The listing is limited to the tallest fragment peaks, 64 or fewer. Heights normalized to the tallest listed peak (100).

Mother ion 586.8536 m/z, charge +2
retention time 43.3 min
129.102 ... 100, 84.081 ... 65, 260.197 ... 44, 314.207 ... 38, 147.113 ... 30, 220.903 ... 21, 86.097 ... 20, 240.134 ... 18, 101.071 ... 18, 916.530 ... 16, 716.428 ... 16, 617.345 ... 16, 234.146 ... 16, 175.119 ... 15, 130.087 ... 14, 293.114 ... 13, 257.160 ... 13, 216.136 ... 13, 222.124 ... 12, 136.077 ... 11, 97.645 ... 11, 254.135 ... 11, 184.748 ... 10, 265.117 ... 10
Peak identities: 147.113 = y1 | 234.146 = y2 | 716.428 = y7 | 257.160 = b2 | 129.102 = y1-18 | 130.087 = y1-17 | 216.136 = y2-18 | 240.134 = b2-17 | 84.081 = imm K-17 | 86.097 = imm L/I | 101.071 = imm Q
Best candidate: KQTVVINGVSK
Probability correct: 90%
Chemical formula: C51H93N15O16
Theoretical neutral mass: 1171.6925 Da
Mass error: +0.1 ppm
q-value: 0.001
From protein: Aminotransferase (aspC, A0A0H2ZNI6)
Protein's organism: Streptococcus pneumoniae
Stretches of unproven order: K1-Q2, T3-V4, V5-V9

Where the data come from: The study covers Streptococcus pneumoniae TIGR4 and Streptococcus pneumoniae D39. The proteins had been digested by trypsin. Measurements were performed with Q Exactive HF as the instrument.